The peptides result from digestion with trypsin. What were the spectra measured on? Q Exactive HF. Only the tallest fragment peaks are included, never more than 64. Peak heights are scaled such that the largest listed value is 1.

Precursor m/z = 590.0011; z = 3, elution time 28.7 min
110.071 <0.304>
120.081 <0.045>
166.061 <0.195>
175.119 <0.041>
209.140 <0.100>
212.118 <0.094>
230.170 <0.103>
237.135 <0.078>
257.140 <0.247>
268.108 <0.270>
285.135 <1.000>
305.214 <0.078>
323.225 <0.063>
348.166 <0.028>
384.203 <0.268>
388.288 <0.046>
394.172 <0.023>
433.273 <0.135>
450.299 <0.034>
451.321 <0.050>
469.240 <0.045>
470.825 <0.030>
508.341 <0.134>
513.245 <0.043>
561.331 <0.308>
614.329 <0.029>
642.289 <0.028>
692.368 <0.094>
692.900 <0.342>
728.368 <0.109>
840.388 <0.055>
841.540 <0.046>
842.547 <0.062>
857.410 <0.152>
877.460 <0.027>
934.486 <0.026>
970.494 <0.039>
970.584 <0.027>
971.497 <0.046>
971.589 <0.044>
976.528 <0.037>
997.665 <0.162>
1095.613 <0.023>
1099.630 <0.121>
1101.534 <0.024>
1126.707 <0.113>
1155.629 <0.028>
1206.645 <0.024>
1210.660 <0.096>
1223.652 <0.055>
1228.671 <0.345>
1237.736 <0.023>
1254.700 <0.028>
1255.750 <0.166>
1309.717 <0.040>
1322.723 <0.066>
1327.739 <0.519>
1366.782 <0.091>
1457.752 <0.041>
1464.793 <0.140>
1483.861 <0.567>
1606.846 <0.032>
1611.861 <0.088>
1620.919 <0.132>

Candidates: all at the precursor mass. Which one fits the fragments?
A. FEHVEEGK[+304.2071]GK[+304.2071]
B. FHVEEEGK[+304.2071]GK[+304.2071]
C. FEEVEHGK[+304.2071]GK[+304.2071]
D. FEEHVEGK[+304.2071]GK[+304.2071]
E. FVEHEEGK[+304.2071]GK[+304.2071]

Choose B, FHVEEEGK[+304.2071]GK[+304.2071]. Totals of matched b and y ions: 9 for A, 13 for B, 5 for C, 7 for D and 9 for E.

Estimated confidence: very strong
Peak labels:
110.071,immonium H
120.081,immonium F
209.140,internal-HV-CO
237.135,internal-HV
257.140,a2
285.135,b2
305.214,tag ion
384.203,b3
451.321,y1
470.825,y3(2+)
508.341,y2
513.245,b4
642.289,b5
692.900,y7(2+)
997.665,y4
1126.707,y5
1237.736,y6-H2O
1255.750,y6
1366.782,y7-H2O
1483.861,y8
1620.919,y9